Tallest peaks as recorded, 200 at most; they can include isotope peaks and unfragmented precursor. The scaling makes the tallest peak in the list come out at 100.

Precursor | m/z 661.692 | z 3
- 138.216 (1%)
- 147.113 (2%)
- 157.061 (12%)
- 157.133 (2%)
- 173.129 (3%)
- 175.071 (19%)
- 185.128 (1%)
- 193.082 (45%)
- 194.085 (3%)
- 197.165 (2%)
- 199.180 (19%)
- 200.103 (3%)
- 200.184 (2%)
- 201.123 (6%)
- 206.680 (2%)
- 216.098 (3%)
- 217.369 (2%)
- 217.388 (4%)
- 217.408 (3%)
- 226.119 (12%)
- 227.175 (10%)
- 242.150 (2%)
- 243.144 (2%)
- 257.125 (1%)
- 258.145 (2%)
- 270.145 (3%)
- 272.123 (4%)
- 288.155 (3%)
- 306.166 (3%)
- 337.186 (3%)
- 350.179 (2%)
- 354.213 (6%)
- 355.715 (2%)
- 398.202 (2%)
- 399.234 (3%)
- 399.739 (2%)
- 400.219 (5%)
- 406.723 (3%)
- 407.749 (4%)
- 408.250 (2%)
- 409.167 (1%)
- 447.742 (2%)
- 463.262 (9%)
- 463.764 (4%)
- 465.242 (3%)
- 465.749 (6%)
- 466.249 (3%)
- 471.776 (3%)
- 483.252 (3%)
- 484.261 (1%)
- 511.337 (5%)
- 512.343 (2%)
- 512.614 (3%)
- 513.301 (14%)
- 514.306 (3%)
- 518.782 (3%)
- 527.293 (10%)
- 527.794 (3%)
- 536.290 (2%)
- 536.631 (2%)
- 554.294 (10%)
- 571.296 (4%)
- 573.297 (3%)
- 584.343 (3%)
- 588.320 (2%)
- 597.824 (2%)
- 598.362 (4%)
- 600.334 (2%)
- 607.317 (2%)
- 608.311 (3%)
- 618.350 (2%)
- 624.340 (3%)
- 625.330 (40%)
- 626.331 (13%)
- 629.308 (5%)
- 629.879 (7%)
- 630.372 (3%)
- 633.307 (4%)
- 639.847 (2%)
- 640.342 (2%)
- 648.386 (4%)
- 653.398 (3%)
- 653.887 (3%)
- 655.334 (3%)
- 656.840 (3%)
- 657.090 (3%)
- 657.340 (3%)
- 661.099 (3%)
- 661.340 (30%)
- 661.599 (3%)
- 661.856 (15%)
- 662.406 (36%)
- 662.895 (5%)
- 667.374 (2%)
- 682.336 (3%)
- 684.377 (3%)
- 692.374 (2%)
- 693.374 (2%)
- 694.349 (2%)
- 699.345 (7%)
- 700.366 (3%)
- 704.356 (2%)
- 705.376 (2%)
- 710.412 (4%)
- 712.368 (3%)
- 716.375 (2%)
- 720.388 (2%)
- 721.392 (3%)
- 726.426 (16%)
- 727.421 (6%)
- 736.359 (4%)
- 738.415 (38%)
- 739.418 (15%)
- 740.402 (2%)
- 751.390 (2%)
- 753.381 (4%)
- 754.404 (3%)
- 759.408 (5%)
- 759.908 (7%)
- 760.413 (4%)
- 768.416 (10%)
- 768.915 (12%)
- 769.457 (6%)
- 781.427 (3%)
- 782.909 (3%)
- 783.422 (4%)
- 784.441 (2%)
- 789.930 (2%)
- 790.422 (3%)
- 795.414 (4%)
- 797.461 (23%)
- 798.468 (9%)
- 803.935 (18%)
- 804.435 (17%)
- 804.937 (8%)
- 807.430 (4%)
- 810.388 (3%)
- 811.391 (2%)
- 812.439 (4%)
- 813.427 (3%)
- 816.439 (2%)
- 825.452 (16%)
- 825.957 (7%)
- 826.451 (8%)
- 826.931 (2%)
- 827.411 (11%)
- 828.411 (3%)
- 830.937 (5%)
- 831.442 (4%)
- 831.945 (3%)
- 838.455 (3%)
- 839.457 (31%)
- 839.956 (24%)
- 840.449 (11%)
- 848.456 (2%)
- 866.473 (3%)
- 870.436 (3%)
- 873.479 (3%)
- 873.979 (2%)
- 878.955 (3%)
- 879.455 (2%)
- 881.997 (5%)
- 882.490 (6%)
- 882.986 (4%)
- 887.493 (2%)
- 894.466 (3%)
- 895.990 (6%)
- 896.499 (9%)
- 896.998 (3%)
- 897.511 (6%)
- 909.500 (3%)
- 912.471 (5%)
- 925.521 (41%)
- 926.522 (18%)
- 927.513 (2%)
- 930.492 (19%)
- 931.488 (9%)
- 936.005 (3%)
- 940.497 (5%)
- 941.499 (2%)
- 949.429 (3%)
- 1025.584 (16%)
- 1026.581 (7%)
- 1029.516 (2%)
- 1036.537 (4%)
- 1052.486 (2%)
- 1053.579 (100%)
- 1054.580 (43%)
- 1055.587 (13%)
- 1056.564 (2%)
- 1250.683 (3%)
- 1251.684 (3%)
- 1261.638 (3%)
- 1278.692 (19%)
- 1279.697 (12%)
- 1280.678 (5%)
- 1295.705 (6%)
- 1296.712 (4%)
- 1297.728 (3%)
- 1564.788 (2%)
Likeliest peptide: ILQRSQAQQPQKEAALSS (0.99)
PTMs: none; Molecular formula: C83H143N27O29; Monoisotopic mass: 1982.0545 Da; Explained intensity: 59%; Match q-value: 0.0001; Protein: Protein LSM12 (Lsm12, Q9D0R8); Location: 178-195; Precursor neutral mass: 1982.054 Da; Order not shown by the fragments: Q3-R4, P10-Q11, K12-E13
Peak annotations:
157.133  AL-CO internal
173.129  LS-CO internal
175.071  y_2-H2O+
185.128  AL internal
193.082  y_2+
194.085  y_2+ isotope
199.180  a_2+
200.103  QA internal
200.184  a_2+ isotope
201.123  LS internal
216.098  SQ internal
226.119  QP internal
227.175  b_2+
242.150  LQ internal
257.125  QQ internal
258.145  KE internal
272.123  EAA internal
288.155  y_3-H2O+
306.166  y_3+
354.213  PQK internal
399.234  b_7++
399.739  b_7++ isotope
400.219  KEAA internal
463.262  b_8++
463.764  b_8++ isotope
465.749  y_9++
466.249  y_9++ isotope
483.252  PQKE internal
511.337  b_4+
512.343  b_4+ isotope
518.782  b_9-NH3++
527.293  b_9++
527.794  b_9++ isotope
554.294  PQKEA internal
598.362  b_5+
625.330  PQKEAA internal
626.331  PQKEAA internal isotope
639.847  b_11++
705.376  y_7+
726.426  b_6+
759.408  b_13-H2O++
759.908  b_13-NH3++
760.413  b_13-NH3++ isotope
768.416  b_13++
768.915  b_13++ isotope
795.414  b_14-NH3++
797.461  b_7+
798.468  b_7+ isotope
803.935  b_14++
804.435  b_14++ isotope
804.937  b_14++ 2nd isotope
830.937  b_15-NH3++
831.442  b_15-NH3++ isotope
831.945  b_15-NH3++ 2nd isotope
839.457  b_15++
839.956  b_15++ isotope
870.436  y_16-NH3++
878.955  y_16++
879.455  y_16++ isotope
887.493  b_16-NH3++
895.990  b_16++
896.499  b_16++ isotope
896.998  b_16++ 2nd isotope
912.471  y_9-H2O+
925.521  b_8+
926.522  b_8+ isotope
930.492  y_9+
931.488  y_9+ isotope
1025.584  a_9+
1026.581  a_9+ isotope
1053.579  b_9+
1054.580  b_9+ isotope
1055.587  b_9+ 2nd isotope
1278.692  b_11+
1279.697  b_11+ isotope

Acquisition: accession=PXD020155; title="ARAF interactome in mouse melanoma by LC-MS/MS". Origin (species): Mus musculus. Conditions of this sample: strain: NRAS-mutated mouse melanoma cells; material: cultured melanoma cells; medium: HAM F-12 with 10% fetal bovine serum; extract: anti-ARAF immunoprecipitation, on-bead tryptic digest. Enzyme used for proteolysis: trypsin. The fragmentation method was HCD, and the measurements were made on Q Exactive HF-X.